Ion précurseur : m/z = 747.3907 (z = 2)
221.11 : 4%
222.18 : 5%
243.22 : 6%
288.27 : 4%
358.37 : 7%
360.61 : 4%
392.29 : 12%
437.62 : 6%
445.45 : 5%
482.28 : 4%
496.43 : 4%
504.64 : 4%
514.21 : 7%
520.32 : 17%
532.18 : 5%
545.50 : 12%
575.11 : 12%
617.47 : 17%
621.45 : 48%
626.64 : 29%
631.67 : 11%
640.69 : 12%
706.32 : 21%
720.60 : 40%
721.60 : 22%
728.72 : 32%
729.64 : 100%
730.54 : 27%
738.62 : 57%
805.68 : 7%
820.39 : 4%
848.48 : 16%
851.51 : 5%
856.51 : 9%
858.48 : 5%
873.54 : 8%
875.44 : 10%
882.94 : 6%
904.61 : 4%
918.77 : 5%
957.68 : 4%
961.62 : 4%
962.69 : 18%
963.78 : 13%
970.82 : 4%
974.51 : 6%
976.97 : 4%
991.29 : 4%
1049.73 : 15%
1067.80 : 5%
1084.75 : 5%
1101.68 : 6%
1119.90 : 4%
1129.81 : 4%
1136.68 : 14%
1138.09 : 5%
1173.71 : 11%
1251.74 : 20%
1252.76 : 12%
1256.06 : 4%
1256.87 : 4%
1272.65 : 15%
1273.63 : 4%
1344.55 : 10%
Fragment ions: prec-H2O²⁺ 738.62 | y6 621.45 | y7 720.60 | y12²⁺ 626.64 | y7 13C 721.60 | y12 1251.74 | y9 962.69 | y5 520.32 | y12-H2O²⁺ 617.47 | y8 848.48 | b12 1272.65 | y10 1049.73 | y11 1136.68 | y9 13C 963.78 | y4 392.29 | y12 13C 1252.76 | b11 1173.71 | b8-NH3 856.51 | b8 873.54 | b5-H2O 514.21 | b3 358.37 | b2 243.22 | b9 974.51 | b5 532.18 | y2 222.18 | b12 13C 1273.63
Candidates:
  LEDSSNQVTQAVAK(+4.03): 99%
Chemical formula: C61H100[2H]4N18O25; Monoisotopic mass: 1492.7671 Da; Error: -0.2 ppm; Intensity explained: 54%; Bond coverage: 11 of 13; Source protein: Utrophin (UTRN, P46939); Protein's organism: Homo sapiens; Observed mass: 1492.767 Da; Order taken from the database: L1-E2, A13-K14

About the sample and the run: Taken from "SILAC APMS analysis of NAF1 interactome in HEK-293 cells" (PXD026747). The biological material was derived from Homo sapiens. SILAC (light/medium/heavy) GFP-Trap IP, SDS-PAGE, ten gel slices, in-gel trypsin digestion, nanoLC on LTQ Orbitrap Elite, CID in ion trap. Experimental condition: strain: Flp-In T-REx 293; material: cells; time: 3 h induction. The sample was digested using trypsin. Instrument used: LTQ Orbitrap Elite. The fragment scans are low resolution (about ±0.5 m/z).